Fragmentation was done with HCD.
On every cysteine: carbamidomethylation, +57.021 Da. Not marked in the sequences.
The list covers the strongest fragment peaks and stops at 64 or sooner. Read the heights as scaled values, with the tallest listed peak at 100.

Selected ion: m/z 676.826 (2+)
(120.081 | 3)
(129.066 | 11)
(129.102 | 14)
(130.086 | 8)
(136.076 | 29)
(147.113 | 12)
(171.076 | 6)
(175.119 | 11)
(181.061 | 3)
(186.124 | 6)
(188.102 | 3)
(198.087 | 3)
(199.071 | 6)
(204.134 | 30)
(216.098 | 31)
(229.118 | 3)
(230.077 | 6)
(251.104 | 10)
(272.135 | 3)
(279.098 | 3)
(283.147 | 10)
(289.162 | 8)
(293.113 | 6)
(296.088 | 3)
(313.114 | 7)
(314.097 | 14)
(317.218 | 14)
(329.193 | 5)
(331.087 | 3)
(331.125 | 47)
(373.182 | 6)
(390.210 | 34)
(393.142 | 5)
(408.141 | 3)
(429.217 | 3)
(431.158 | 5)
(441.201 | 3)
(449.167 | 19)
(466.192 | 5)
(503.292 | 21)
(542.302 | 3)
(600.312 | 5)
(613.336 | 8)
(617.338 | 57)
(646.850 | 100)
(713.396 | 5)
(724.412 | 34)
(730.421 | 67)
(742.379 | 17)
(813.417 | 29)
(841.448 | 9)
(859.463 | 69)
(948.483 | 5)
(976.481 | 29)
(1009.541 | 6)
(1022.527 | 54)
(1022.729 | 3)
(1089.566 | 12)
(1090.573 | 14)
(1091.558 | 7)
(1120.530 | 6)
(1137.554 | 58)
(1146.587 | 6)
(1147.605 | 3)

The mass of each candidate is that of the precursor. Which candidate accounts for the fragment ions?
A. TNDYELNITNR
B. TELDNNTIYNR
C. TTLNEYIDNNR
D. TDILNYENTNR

TNDYELNITNR, listed as A.

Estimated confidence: almost certain
Fragment annotation:
immonium Y 136.076
y1 175.119
a2 188.102
b2-H2O 198.087
b2-NH3 199.071
b2 216.098
int. ND 230.077
int. DY-CO 251.104
y2-NH3 272.135
int. DY 279.098
y2 289.162
int. YE 293.113
b3-H2O 313.114
b3-NH3 314.097
b3 331.125
y3-NH3 373.182
y3 390.210
int. NDY 393.142
int. DYE 408.141
y4 503.292
y5-NH3 600.312
y5 617.338
y6-NH3 713.396
y6 730.421
y7-H2O 841.448
y7 859.463
y8 1022.527
y9-NH3 1120.530
y9 1137.554